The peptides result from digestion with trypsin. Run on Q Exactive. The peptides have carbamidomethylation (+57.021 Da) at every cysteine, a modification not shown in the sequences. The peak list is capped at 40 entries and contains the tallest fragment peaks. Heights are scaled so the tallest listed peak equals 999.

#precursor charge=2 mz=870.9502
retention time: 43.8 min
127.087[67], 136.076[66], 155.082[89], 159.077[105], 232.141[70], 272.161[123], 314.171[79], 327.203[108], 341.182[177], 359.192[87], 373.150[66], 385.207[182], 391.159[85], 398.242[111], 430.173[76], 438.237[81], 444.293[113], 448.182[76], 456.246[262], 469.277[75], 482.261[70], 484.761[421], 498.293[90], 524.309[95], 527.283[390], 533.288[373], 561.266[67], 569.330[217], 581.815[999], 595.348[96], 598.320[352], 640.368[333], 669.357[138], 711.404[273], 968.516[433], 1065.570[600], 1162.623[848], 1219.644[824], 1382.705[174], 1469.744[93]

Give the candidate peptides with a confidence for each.
SALSYGPPPPQSDVLGR
Posterior probability: 0.99
Runners-up: none

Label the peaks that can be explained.
127.087 → int. GP-CO
136.076 → imm Y
155.082 → int. GP
159.077 → b2
232.141 → y2
272.161 → b3
341.182 → b4-H2O
359.192 → b4
385.207 → int. DVLG
444.293 → y4
484.761 → y9++
533.288 → y10++
561.266 → b6-H2O
581.815 → y11++
968.516 → y9
1065.570 → y10
1162.623 → y11
1219.644 → y12
1382.705 → y13
1469.744 → y14